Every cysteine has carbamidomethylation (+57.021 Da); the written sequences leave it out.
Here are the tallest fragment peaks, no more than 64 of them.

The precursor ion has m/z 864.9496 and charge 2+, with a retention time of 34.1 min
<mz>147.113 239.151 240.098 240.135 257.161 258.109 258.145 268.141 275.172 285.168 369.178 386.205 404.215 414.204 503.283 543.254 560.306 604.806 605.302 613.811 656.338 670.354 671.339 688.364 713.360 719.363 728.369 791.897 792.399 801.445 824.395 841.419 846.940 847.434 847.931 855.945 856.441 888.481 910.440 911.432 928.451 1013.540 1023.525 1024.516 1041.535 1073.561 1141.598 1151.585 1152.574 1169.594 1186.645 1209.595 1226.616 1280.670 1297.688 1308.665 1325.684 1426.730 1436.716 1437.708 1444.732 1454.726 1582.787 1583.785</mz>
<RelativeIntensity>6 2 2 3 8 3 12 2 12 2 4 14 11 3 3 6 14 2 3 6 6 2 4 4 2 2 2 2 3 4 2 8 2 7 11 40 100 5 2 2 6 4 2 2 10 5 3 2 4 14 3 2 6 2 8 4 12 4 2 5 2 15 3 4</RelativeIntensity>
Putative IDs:
* QREELGQSLQGVEQK 99%
PTMs: none
Formula: C71H121N23O27
Calculated monoisotopic mass: 1727.8802 Da
Error: +2.6 ppm
Backbone bonds with an ion: 12 of 14
From protein: Cytoskeleton-associated protein 4 isoform X2 (Ckap4, A0A9J7F639)
Location: 126-140
Taxon: Cricetulus griseus
Precursor neutral mass: 1727.885 Da
Annotated peaks:
ion	m/z
y1+	147.11
internal EQ-H2O	240.10
y2-H2O+	257.16
internal EQ	258.11
y2-NH3+	258.15
b2-NH3+	268.14
y2+	275.17
b2+	285.17
y3-H2O+	386.21
y3+	404.22
y4+	503.28
b4+	543.25
y5+	560.31
b11-H2O++	604.81
b11-NH3++	605.30
b11++	613.81
b5+	656.34
y6-H2O+	670.35
y6-NH3+	671.34
y6+	688.36
b6+	713.36
b14++	791.90
b14++ iso1	792.40
y7+	801.45
b7-NH3+	824.40
b7+	841.42
precursor-H2O++	855.95
precursor-NH3++	856.44
y8+	888.48
b8-H2O+	910.44
b8-NH3+	911.43
b8+	928.45
a9+	1013.54
b9-H2O+	1023.53
b9-NH3+	1024.52
b9+	1041.54
y10+	1073.56
a10+	1141.60
b10-H2O+	1151.59
b10-NH3+	1152.57
b10+	1169.59
y11+	1186.65
b11-NH3+	1209.60
b11+	1226.62
y12-H2O+	1297.69
b12-NH3+	1308.67
b12+	1325.68
y13-H2O+	1426.73
b13-H2O+	1436.72
b13-NH3+	1437.71
y13+	1444.73
b13+	1454.73
b14+	1582.79
b14+ iso1	1583.79

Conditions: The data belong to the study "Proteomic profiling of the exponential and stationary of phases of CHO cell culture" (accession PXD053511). The biological source of the sample is Cricetulus griseus. Experimental condition: strain: CHO-K1GS (non-antibody producing); material: cell pellet; medium: CD FortiCHO with 4 mM L-glutamine; treatment: cycloheximide before harvest; dose: 100 µg/ml for 5 min; time: 96 h (exponential phase). The digest was prepared with trypsin. The fragmentation method was HCD, and the measurements were made on Orbitrap Eclipse.